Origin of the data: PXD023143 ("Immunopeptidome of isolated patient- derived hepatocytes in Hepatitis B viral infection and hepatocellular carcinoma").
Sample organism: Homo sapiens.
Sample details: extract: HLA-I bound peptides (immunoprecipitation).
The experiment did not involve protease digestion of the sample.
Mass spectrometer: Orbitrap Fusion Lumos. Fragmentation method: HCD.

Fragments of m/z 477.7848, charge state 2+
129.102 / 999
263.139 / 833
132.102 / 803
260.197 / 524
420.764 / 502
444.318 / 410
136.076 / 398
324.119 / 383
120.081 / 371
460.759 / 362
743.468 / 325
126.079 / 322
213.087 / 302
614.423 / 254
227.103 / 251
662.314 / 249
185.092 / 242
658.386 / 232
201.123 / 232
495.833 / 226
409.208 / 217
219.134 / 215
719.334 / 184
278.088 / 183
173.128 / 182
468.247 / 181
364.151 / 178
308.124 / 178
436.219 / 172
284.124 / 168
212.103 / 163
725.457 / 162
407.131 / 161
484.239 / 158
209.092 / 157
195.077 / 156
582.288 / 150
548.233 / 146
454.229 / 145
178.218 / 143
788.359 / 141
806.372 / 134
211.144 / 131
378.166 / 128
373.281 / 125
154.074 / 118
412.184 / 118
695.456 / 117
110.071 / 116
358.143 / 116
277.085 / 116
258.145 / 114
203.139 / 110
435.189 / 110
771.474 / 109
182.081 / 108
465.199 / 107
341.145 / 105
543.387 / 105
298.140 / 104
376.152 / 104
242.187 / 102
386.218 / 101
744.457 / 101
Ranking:
1. NPEAVAIKL (high, 99%)
Chemical formula: C43H75N11O13 | Intensity explained: 33% | Bonds covered: 8 of 8 | Source protein: DCC-interacting protein 13-beta (APPL2, Q8NEU8) | Location: 382-390 | Organism: Homo sapiens | Measured neutral mass: 953.555 Da | Residues the ladder does not order: none
Explained peaks: 132.102 y1 +L, 260.197 y2 +K, 373.281 y3 +I, 444.318 y4 +A, 543.387 y5 +V, 614.423 y6 +A, 743.468 y7 +E, 420.764 y8++ +P, 212.103 b2 +NP, 341.145 b3 +E, 412.184 b4 +A, 582.288 b6 +VA, 242.187 y2-H2O, 725.457 y7-H2O, 195.077 b2-NH3, 324.119 b3-NH3, 298.140 int(PEA), 468.247 int(PEAVA)